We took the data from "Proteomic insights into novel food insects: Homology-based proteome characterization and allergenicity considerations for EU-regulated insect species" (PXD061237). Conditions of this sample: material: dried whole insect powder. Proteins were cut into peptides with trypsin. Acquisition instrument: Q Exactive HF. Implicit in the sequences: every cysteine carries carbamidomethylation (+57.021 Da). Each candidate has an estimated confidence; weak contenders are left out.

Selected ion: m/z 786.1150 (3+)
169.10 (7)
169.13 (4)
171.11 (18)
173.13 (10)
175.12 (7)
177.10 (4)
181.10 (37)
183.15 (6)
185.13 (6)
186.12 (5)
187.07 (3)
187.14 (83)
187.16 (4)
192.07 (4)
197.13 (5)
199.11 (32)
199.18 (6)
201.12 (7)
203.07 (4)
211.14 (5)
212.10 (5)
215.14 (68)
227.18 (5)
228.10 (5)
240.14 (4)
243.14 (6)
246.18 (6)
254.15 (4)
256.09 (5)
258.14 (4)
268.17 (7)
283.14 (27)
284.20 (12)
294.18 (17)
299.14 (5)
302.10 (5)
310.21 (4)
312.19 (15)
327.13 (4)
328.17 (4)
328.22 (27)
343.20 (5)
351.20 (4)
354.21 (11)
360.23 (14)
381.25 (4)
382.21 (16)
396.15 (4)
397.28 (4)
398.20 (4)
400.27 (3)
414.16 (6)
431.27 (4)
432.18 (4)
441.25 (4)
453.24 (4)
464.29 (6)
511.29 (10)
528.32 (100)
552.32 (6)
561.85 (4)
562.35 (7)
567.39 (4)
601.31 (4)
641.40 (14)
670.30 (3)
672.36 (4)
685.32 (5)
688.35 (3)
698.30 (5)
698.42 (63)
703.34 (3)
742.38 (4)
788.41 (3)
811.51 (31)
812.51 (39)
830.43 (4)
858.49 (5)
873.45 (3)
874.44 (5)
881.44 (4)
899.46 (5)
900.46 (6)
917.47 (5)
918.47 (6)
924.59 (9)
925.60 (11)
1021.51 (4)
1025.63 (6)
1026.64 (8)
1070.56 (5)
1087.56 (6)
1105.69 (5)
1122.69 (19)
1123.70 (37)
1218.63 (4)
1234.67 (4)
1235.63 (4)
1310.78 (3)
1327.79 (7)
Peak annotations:
246.18: y2
360.23: y3
431.27: y4
528.32: y5
641.40: y6
698.42: y7
811.51: y8
924.59: y9
1025.63: y10
1122.69: y11
561.85: y11^2+
215.14: b2
328.22: b3
601.31: b6
672.36: b7
830.43: b9
917.47: b10
1087.56: b12
343.20: y3-NH3
511.29: y5-NH3
197.13: b2-H2O
310.21: b3-H2O
381.25: b4-H2O
899.46: b10-H2O
187.14: a2
169.10: internal-PA
171.11: internal-IG
173.13: internal-SI-CO
181.10: internal-PT-H2O
183.15: internal-LP-CO
185.13: internal-LA
187.07: internal-AN(deam)
199.11: internal-PT
199.18: internal-IL-CO
201.12: internal-SI
203.07: internal-N(deam)S
211.14: internal-LP
227.18: internal-IL
240.14: internal-SIG-H2O
258.14: internal-SIG
268.17: internal-GLP
283.14: internal-PAN
284.20: internal-ILG
294.18: internal-PTI-H2O
312.19: internal-PTI
382.21: internal-PANV
397.28: internal-ILGL
Ranking:
1. TILAN(deam)SASASIGFPTILGLPANVK - very likely, 95%
Mods: deamidation on N5 | Chemical formula: C107H178N26O33 | Calculated mass: 2355.3050 Da | Bond coverage: 17 of 23 | Protein: Vitellogenin A (VgA, A0A1L5LBJ0) | Location: 411-434 | Precursor neutral mass: 2355.323 Da